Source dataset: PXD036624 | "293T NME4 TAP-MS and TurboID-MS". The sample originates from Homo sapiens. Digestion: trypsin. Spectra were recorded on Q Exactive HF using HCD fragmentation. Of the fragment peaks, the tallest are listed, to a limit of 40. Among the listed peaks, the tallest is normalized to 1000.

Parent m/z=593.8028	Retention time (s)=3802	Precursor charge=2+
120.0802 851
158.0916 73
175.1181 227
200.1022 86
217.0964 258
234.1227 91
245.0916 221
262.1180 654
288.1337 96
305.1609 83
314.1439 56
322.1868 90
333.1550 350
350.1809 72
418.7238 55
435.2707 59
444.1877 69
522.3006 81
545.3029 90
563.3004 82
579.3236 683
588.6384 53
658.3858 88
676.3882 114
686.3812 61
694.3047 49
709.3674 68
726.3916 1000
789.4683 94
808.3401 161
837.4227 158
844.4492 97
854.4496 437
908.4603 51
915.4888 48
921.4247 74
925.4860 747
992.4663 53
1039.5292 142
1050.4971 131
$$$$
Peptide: FNAQFGSIFR
Assignment confidence: very likely
Not ruled out: FNAQFGSLFR, long shot
Modifications: none; Elemental formula: C56H79N15O14; Calculated monoisotopic mass: 1185.5931 Da; Mass error: -1.7 ppm; Bond coverage: 9 of 9; Cleavage: one end was not made by the enzyme; Order not shown by the fragments: none
Interpreted peaks, taking the likeliest candidate:
726.3916 → y6+
120.0802 → immonium F
925.4860 → y8+
579.3236 → y5+
262.1180 → b2+
854.4496 → y7+
333.1550 → b3+
175.1181 → y1+
245.0916 → b2-NH3+
837.4227 → y7-NH3+
1039.5292 → y9+
234.1227 → a2+
322.1868 → y2+
200.1022 → internal AQ
305.1609 → a3+
522.3006 → y4+
158.0916 → y1-NH3+
444.1877 → b4-NH3+
709.3674 → y6-NH3+
435.2707 → y3+
314.1439 → internal NAQ
418.7238 → y7-H2O++
908.4603 → y8-NH3+